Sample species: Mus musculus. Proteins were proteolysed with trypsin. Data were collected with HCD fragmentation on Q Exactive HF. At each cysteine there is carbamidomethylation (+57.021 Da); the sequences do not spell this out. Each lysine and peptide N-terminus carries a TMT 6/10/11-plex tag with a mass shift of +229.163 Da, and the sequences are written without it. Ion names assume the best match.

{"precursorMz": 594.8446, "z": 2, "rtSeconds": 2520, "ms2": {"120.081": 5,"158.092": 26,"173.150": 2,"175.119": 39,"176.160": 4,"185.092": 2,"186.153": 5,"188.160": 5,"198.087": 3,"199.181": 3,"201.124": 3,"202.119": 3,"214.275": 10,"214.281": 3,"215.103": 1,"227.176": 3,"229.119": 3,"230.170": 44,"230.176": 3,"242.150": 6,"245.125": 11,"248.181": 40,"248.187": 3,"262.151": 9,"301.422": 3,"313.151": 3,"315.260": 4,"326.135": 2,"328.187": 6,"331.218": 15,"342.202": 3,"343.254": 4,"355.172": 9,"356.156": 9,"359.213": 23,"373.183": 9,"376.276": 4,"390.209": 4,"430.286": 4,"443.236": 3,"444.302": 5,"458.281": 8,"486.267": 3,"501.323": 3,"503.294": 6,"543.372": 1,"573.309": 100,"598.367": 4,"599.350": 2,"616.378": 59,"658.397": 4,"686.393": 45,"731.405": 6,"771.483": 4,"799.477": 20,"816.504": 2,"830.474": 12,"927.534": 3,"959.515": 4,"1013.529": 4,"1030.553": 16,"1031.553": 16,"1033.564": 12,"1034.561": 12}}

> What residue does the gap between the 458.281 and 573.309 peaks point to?
The separation is 115.028, consistent with aspartate (D) at residue mass 115.027.

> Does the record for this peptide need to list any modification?
None to report.

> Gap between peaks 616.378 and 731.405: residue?
The peaks are 115.027 apart, matching aspartate (D) with residue mass 115.027.

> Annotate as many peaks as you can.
{"158.092": "y1-NH3", "175.119": "y1", "199.181": "int. LL-CO", "201.124": "int. DL-CO", "215.103": "int. VD", "227.176": "int. LL", "229.119": "int. DL", "230.170": "whole tag", "242.150": "int. LQ", "245.125": "y2-NH3", "262.151": "y2", "328.187": "int. VDL", "331.218": "a1", "342.202": "int. DLL", "359.213": "b1", "373.183": "y3-NH3", "390.209": "y3", "430.286": "a2", "458.281": "b2", "486.267": "y4-NH3", "503.294": "y4", "573.309": "b3", "598.367": "y5-H2O", "599.350": "y5-NH3", "616.378": "y5", "658.397": "a4", "686.393": "b4", "731.405": "y6", "771.483": "a5", "799.477": "b5", "830.474": "y7", "927.534": "b6"}

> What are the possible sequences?
EVDLLQSR
Confidence: secure, 99%
Close rivals: nothing close